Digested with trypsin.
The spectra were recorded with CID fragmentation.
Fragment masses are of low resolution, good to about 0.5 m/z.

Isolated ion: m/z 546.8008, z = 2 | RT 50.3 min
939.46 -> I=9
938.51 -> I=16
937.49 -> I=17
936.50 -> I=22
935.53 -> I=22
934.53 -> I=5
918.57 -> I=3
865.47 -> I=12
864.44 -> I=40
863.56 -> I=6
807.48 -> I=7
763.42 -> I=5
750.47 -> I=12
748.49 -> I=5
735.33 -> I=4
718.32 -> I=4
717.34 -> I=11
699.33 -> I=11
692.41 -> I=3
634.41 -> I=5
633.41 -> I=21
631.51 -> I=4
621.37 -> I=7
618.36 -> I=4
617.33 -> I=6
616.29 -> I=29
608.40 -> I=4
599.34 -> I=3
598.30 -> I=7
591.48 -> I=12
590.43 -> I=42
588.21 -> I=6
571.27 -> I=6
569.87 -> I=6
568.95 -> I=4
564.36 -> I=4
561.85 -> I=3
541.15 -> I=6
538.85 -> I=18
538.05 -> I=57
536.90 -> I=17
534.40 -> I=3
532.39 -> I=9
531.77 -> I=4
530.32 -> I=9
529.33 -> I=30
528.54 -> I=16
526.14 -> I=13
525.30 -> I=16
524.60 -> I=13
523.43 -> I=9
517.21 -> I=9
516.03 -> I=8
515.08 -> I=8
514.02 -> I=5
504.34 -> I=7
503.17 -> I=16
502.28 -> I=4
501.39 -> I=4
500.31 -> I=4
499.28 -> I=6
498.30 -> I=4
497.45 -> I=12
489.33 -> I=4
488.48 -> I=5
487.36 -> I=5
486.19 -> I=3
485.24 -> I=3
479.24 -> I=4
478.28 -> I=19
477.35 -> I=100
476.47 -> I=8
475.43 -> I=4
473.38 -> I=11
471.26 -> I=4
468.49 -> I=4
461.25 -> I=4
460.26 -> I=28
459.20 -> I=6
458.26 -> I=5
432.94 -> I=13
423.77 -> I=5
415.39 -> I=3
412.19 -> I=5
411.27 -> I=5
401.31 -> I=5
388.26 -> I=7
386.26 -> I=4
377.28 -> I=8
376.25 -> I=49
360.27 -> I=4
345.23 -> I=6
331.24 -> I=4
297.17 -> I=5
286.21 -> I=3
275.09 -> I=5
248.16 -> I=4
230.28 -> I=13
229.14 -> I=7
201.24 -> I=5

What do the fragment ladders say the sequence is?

The precursor sits at m/z 546.8008 with charge 2+, so the neutral mass is 1091.587 Da.

y-ion ladder, read starting at the C-terminus, from H2O plus a proton (19.018):
y1 376.25: +357.23 = K(+229.16)
y2 477.35: +101.10 = T
y3 590.43: +113.08 = L/I
y4 750.47: +160.04 = C(+57.02)
y5 807.48: +57.01 = G
y6 864.44: +56.96 = G
Whole peptide (MH+) minus the last y ion: 228.15 = a gap that fits D + L/I, or E + V, or M + P, or N + N (order open)

Take a proton (1.007) as the start and read the b series from the N-terminus:
b2 229.14: +228.13 = a gap that fits D + L/I, or E + V, or M + P, or N + N (order open)
b3 286.21: +57.07 = G
b5 503.17: +216.96 = a gap that fits C(+57.02) + G (order open)
b6 616.29: +113.12 = L/I
b7 717.34: +101.05 = T
(MH+ - H2O) less the final b ion: 357.24 = K(+229.16)

That gives <228.13>GGC(cam)LTK(tmt); these steps do not settle the rest. Mass does not tell L from I, so L stands for either.

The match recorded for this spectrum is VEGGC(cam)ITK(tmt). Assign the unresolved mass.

VE weighs 228.111, for the gap of 228.13.
Total: 1091.585 Da calculated, 1091.587 Da from the precursor.

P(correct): 95%
Identified fragments: a2 (201.24); b2 (229.14); b3 (286.21); y1 (376.25); y1 iso1 (377.28); y6++ (432.94); y2-NH3 (460.26); y2-NH3 iso1 (461.25); y2 (477.35); y2 iso1 (478.28); b5-H2O (485.24); y7++ (497.45); b5 (503.17); precursor-H2O++ (538.05); y3 (590.43); y3 iso1 (591.48); b6-H2O (598.30); b6-H2O iso1 (599.34); b6 (616.29); b6 iso1 (617.33); b7-H2O (699.33); b7 (717.34); b7 iso1 (718.32); y4 (750.47); y5 (807.48); y6 (864.44); y6 iso1 (865.47)